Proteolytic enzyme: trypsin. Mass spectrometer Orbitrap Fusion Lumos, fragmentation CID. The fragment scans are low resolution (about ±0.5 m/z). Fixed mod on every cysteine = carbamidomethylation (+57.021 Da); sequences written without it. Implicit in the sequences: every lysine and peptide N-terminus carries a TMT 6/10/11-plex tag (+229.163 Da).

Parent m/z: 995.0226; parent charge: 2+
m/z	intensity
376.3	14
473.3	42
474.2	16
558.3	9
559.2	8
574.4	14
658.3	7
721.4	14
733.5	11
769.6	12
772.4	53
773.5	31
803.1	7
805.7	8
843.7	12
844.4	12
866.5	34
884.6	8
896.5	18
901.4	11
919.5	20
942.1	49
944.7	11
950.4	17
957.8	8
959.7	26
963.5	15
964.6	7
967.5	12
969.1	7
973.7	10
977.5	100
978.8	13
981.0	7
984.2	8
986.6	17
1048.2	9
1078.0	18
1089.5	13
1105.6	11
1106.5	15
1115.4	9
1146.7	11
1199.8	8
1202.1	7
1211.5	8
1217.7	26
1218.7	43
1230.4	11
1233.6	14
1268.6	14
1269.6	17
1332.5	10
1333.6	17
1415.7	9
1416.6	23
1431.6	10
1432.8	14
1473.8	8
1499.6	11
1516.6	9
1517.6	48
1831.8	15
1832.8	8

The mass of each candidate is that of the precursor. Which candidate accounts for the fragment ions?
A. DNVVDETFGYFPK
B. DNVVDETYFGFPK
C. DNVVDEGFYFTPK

C, namely DNVVDEGFYFTPK. Compare the matched b and y ions: 9 for A, 9 for B and 15 for C.

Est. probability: 0.99
Peaks accounted for: {"376.3": "y1", "473.3": "y2", "474.2": "y2 M+1", "558.3": "b3", "574.4": "y3", "721.4": "y4", "772.4": "b5", "773.5": "b5 M+1", "866.5": "y5-H2O", "884.6": "y5", "901.4": "b6", "1105.6": "b8", "1199.8": "y8-H2O", "1217.7": "y8", "1268.6": "b9", "1332.5": "y9", "1415.7": "b10", "1431.6": "y10", "1499.6": "b11-NH3", "1516.6": "b11"}